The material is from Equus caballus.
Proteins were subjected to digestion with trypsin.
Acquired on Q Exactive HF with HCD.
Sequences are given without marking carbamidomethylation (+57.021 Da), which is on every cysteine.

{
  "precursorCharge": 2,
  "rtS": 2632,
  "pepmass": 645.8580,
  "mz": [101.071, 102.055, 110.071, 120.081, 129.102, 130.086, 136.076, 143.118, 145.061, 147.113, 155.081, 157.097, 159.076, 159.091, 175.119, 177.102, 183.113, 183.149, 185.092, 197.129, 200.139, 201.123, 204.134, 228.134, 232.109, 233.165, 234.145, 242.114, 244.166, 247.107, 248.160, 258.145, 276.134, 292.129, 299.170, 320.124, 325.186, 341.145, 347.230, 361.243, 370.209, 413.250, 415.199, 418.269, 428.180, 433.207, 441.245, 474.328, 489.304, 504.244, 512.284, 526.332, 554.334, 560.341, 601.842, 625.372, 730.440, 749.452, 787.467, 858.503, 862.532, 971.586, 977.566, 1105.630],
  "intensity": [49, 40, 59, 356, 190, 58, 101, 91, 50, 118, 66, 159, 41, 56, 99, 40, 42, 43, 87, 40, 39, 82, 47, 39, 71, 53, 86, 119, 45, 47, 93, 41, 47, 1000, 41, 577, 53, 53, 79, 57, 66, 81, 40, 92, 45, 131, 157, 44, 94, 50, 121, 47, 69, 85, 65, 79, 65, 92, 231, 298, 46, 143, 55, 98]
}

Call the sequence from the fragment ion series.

Since the precursor at m/z 645.8580 has charge 2+, its neutral mass is 1289.701 Da.

Beginning at water plus a proton (19.018), read the y ions from the C-terminus:
y1 147.113: +128.095 = K
y2 234.145: +87.032 = S
y3 347.230: +113.085 = L/I
y4 418.269: +71.039 = A
y5 489.304: +71.035 = A
y6 560.341: +71.037 = A
y8 730.440: +170.099 = possibly A + V, or G + L/I
y9 787.467: +57.027 = G
y10 858.503: +71.036 = A
y11 971.586: +113.083 = L/I
Step from the last y ion to MH+: 319.12 = residues not identified by this step

From a start of one proton (1.007), the b ions read from the N-terminal end:
b ion 320.124: +319.117 = residues not identified by this step
b ion 433.207: +113.083 = L/I
b ion 504.244: +71.037 = A

Putting the steps together: <gap 319.117>LAG<gap 170.099>AAALSK. This is not a full sequence. I and L are not distinguished.

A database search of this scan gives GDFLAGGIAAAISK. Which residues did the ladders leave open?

319.117: GDF, 319.117 by calculation
170.099: GI, 170.106 by calculation
Total: 1289.698 Da calculated, 1289.701 Da from the precursor.

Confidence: secure, 99%
Matched peaks:
  120.08 Imm-F
  129.10 y1-H2O
  130.09 y1-NH3
  145.06 a2
  147.11 y1
  183.11 internal IS-H2O
  201.12 internal IS
  228.13 internal GGI
  234.15 y2
  292.13 a3
  299.17 internal LAGG
  320.12 b3
  347.23 y3
  415.20 b4-H2O
  418.27 y4
  433.21 b4
  489.30 y5
  504.24 b5
  560.34 y6
  730.44 y8
  787.47 y9
  858.50 y10
  971.59 y11